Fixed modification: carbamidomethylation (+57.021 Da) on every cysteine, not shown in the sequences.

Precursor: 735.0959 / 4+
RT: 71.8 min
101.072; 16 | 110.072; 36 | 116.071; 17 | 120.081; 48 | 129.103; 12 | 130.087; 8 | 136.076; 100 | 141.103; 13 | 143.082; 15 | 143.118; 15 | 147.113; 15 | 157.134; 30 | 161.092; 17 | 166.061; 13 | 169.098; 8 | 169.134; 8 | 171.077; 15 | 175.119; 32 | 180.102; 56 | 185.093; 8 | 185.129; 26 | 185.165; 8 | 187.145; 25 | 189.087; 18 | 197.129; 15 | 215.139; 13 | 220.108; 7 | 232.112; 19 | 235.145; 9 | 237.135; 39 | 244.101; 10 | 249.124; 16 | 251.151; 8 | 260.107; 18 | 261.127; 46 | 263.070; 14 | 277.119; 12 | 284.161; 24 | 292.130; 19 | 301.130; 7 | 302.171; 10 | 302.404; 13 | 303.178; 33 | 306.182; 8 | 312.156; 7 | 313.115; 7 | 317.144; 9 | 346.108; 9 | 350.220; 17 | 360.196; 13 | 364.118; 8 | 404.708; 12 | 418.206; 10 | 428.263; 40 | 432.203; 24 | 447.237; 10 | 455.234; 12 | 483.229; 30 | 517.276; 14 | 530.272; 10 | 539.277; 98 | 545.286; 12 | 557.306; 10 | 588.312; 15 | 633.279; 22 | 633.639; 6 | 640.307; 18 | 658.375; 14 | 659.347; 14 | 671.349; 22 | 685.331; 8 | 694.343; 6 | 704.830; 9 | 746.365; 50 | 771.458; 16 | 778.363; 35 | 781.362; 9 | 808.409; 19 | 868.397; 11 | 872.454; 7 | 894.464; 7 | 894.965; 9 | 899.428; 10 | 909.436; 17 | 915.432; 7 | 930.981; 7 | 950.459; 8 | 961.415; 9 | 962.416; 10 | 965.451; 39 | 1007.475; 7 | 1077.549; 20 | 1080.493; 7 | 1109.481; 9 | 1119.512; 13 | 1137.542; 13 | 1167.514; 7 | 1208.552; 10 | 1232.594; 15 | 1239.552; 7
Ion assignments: y1 (175.119), y4 (428.263), y5 (557.306), y6 (671.349), y7 (808.409), y7++ (404.708), y8++ (455.234), y10 (1077.549), y10++ (539.277), y12++ (640.307), y13++ (704.830), y15++ (899.428), y16+++ (633.639), b2 (189.087), b3 (302.171), b7 (778.363), y10-H2O++ (530.272), b2-H2O (171.077), b3-H2O (284.161), a2 (161.092), int(M(+15.99)DT-H2O) (346.108), int(M(+15.99)DT) (364.118), imm. H (110.072), imm. F (120.081)
Peptide candidates: {"STLM(+15.99)DTLFNTK(+114.04)FESDPATHNEPGVR": "99%"}
PTMs: oxidation on M4 and a diglycine remnant of ubiquitin on K11; Chemical formula: C125H193N35O45S; Theoretical neutral mass: 2936.3611 Da; Precursor error: -2.2 ppm; Explained intensity: 31%; Organism: Homo sapiens; Measured neutral mass: 2936.354 Da; Order not shown by the fragments: S1-T2, M4-L7, F8-N9, K11-F12, S14-D15, P16-A17, P22-V24
Likely co-fragmented peptide: HYGFQLYQSDPSGNYGGWK [z=3] - y1 (147.113), b2 (301.130), y4 (447.237), b5 (633.279), b6 (746.365), y7 (781.362), y8 (868.397), y9 (965.451), y11 (1167.514), b10 (1239.552)

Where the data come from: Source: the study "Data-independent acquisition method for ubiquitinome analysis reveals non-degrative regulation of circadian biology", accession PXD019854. Source organism: Homo sapiens. Sample conditions: strain: U2OS; material: cells; treatment: MG132 (proteasome inhibitor); dose: 10 µM; time: 4 h; medium: DMEM with 10% fetal bovine serum; extract: diGly (K-ε-GG) antibody enrichment; fraction: pool P2. The peptides result from digestion with trypsin. Mass spectrometer: Q Exactive. Fragmentation method: HCD.